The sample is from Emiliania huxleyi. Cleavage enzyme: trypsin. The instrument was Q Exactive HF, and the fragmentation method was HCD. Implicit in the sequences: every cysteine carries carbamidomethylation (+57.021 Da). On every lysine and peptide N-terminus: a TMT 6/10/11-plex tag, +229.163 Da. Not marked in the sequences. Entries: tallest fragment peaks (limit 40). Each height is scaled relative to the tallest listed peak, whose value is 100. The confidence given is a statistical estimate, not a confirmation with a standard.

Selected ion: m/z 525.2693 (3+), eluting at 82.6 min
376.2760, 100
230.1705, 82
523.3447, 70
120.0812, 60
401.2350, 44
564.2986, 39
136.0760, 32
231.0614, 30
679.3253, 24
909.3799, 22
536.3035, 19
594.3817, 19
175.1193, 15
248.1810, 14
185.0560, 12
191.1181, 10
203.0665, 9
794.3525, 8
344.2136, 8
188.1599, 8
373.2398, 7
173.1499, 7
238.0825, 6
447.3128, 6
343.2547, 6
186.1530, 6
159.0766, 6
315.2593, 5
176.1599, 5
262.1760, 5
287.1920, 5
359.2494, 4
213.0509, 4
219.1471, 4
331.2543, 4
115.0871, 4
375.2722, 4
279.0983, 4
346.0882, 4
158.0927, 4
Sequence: GGGYDDDAAFK (confident, 99%)
Modifications: only the fixed ones
Chemical formula: C64[13C]8H106N14[15N]2O23
Explained intensity: 82%
Interpreted peaks:
- 376.2760: y1+ +K
- 523.3447: y2+ +F
- 262.1760: y2++
- 594.3817: y3+ +A
- 287.1920: b1+ +G
- 344.2136: b2+ +G
- 401.2350: b3+ +G
- 564.2986: b4+ +Y
- 679.3253: b5+ +D
- 794.3525: b6+ +D
- 909.3799: b7+ +D
- 359.2494: y1-NH3+
- 373.2398: a3+
- 536.3035: a4+
- 203.0665: DD-CO internal
- 231.0614: DD internal
- 279.0983: YD internal
- 346.0882: DDD internal
- 120.0812: imm. F
- 136.0760: imm. Y
- 230.1705: cleaved tag